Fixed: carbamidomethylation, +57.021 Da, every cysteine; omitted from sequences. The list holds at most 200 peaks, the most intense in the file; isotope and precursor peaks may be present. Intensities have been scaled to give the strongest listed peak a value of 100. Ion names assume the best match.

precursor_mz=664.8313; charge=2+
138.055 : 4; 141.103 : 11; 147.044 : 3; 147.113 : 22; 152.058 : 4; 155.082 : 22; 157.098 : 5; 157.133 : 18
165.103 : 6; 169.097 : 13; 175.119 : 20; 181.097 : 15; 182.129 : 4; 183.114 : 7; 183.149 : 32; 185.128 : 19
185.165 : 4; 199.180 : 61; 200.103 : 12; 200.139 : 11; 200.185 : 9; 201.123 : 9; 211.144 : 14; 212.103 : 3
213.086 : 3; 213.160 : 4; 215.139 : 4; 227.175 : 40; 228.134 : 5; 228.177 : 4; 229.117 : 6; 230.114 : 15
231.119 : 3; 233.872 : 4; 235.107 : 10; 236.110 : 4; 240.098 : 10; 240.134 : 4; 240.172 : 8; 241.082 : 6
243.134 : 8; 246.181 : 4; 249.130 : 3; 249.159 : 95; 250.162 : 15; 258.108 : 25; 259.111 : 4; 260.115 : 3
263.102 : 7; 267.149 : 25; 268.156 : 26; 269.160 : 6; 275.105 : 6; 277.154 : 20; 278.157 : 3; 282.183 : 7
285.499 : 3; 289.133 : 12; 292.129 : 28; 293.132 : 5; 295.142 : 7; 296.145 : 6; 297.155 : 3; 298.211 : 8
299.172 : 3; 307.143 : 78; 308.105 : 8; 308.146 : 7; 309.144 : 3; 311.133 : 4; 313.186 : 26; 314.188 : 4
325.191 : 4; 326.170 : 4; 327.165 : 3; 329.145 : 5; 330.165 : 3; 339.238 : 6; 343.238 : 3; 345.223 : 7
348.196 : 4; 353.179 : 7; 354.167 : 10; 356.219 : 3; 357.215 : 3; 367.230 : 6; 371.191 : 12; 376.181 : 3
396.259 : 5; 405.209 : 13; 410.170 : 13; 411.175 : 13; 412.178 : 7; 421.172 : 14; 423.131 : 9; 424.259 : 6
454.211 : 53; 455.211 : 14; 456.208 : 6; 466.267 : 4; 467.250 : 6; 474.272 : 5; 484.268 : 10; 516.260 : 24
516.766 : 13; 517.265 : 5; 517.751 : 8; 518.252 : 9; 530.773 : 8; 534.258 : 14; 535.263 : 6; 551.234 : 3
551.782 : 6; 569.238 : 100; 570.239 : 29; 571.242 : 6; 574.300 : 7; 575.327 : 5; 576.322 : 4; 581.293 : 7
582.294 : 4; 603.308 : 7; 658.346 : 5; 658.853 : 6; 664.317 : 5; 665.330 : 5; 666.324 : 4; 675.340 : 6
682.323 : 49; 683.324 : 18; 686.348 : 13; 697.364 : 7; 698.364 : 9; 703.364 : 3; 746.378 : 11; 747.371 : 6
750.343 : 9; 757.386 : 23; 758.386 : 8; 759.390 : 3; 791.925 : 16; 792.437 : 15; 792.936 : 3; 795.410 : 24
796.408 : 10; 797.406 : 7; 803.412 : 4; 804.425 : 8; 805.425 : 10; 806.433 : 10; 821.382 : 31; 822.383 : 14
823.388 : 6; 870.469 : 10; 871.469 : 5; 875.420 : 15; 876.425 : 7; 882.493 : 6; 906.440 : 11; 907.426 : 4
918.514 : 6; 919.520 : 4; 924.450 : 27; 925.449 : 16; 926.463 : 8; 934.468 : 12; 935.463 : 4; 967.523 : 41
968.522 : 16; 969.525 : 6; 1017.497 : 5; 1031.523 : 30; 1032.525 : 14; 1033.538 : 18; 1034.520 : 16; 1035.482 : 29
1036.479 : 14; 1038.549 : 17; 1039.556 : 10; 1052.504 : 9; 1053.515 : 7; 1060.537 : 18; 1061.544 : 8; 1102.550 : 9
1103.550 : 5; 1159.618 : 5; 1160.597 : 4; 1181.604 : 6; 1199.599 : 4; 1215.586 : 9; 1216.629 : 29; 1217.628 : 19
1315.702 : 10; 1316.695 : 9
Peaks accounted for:
- y_1+, 147.113
- y_2+, 307.143
- y_3+, 454.211
- y_4+, 569.238
- y_5+, 682.323
- y_6+, 795.410
- y_7+, 924.450
- y_8+, 1052.504
- y_9+, 1215.586
- b_2+, 277.154
- b_3+, 405.209
- b_4+, 534.258
- y_2-H2O+, 289.133
- y_7-H2O+, 906.440
- y_7-NH3+, 907.426
- y_8-NH3+, 1035.482
- y_8-H2O++, 517.751
- a_2+, 249.159
- int(QEI-H2O), 353.179
- int(EII), 356.219
- int(QEI), 371.191
- int(YQE), 421.172
- int(N(+0.98)FC), 423.131
- a_2+ isotope, 250.162
- b_2+ isotope, 278.157
- y_2+ isotope, 308.146
- y_3+ isotope, 455.211
- y_8-H2O++ isotope, 518.252
- b_4+ isotope, 535.263
- y_4+ isotope, 570.239
- y_4+ 2nd isotope, 571.242
- y_5+ isotope, 683.324
- y_6+ isotope, 796.408
- y_6+ 2nd isotope, 797.406
- y_7+ isotope, 925.449
- y_8-NH3+ isotope, 1036.479
- y_8+ isotope, 1053.515
Proposed peptide: IYQEIIN(+0.98)FCK
ID confidence: 99%
Monoisotopic mass: 1327.6482 Da; Bond coverage: 9 of 9; Protein match: Isocitrate dehydrogenase [NADP] (icdA, Q1LGX5); Residues: 387-396; Species: Cupriavidus metallidurans; Measured neutral mass: 1327.648 Da; Residues the ladder does not order: none

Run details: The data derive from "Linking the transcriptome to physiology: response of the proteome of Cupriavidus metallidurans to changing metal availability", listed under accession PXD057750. Source species: Cupriavidus metallidurans CH34. Experimental condition: medium: Tris-buffered mineral salt medium with sodium gluconate. Protein cleavage by trypsin. How were the spectra acquired? On Orbitrap Exploris 480, using HCD.